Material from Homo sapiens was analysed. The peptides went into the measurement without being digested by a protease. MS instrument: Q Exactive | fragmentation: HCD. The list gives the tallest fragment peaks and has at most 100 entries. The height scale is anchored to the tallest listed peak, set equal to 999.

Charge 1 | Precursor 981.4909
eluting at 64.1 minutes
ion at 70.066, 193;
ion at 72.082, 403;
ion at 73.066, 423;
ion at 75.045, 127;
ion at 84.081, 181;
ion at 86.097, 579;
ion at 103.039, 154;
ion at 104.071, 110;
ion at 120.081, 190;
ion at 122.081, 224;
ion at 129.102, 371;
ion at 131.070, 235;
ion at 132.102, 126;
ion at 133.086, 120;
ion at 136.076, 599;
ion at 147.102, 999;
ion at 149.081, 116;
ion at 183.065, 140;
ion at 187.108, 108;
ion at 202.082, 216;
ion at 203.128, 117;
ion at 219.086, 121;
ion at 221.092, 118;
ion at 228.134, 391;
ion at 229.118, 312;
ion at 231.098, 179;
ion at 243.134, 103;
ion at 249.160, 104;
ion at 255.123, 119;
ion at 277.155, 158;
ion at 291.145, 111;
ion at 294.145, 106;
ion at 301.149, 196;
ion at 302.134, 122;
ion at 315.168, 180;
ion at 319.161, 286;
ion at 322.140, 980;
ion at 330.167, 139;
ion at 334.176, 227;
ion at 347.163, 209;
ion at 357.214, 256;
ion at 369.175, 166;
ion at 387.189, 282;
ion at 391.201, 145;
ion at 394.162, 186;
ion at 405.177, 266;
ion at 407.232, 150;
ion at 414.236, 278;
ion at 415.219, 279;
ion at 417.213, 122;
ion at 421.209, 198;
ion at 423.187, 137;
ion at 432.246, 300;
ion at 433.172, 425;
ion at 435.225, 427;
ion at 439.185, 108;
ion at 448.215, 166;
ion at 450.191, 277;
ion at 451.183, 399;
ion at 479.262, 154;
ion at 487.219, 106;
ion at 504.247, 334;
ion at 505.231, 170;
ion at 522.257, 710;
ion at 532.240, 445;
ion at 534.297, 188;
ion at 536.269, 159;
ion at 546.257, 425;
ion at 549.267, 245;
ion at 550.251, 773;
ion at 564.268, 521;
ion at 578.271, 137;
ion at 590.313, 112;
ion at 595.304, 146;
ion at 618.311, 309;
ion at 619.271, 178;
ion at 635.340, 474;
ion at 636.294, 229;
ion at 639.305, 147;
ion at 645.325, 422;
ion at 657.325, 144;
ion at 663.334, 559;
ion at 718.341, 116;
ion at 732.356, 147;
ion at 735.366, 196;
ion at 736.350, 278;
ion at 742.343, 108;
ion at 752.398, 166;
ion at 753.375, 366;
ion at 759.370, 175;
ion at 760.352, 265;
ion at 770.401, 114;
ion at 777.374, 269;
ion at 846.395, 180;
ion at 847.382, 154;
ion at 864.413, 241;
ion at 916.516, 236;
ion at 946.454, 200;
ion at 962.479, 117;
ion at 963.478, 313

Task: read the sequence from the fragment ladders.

Precursor record: m/z 981.4909 | charge 1+ | neutral mass 980.484 Da.

With water plus a proton (19.018) as the starting point, the y ladder from the C-terminus reads:
y? 319.161: +300.143 = residues left unassigned
y? 432.246: +113.085 = L/I
y? 595.304: +163.058 = Y
y? 753.375: +158.071 = a gap consistent with A + S, or G + T
Spacing between the final y ion and MH+: 228.12 = a gap consistent with D + L/I, or E + V

In the b series, reading runs from the N-terminus and begins at a proton (1.007):
b2 229.118: +228.111 = a gap consistent with D + L/I, or E + V, or M + P
b3 330.167: +101.049 = T
b4 387.189: +57.022 = G
b5 550.251: +163.062 = Y
b6 663.334: +113.083 = L/I
b7 777.374: +114.040 = N
b8 864.413: +87.039 = S
What is left from the last b ion to MH+ less water: 99.07 = V

Sequence with mass gaps: <gap 228.111>TGYLNSV. L = Leu or Ile.

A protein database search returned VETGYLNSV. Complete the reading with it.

228.111 Da is VE, whose residues add up to 228.111.
Its calculated mass is 980.481 Da, and the precursor gives 980.484.

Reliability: firm
Interpreted peaks: y3+ at 319.16; y4+ at 432.25; y5+ at 595.30; y7+ at 753.38; b2+ at 229.12; b3+ at 330.17; b4+ at 387.19; b5+ at 550.25; b6+ at 663.33; b7+ at 777.37; b8+ at 864.41; y2-H2O+ at 187.11; y3-H2O+ at 301.15; y4-H2O+ at 414.24; y4-NH3+ at 415.22; y7-H2O+ at 735.37; y7-NH3+ at 736.35; b4-H2O+ at 369.18; b5-H2O+ at 532.24; b6-H2O+ at 645.33; b7-H2O+ at 759.37; b7-NH3+ at 760.35; b8-H2O+ at 846.40; b8-NH3+ at 847.38; a5+ at 522.26; a6+ at 635.34; p-H2O+ at 963.48; int LNS at 315.17; int TGY at 322.14; int GYL at 334.18; int TGYL at 435.23; int ETGY at 451.18; Imm-V at 72.08; Imm-L/I at 86.10; Imm-Y at 136.08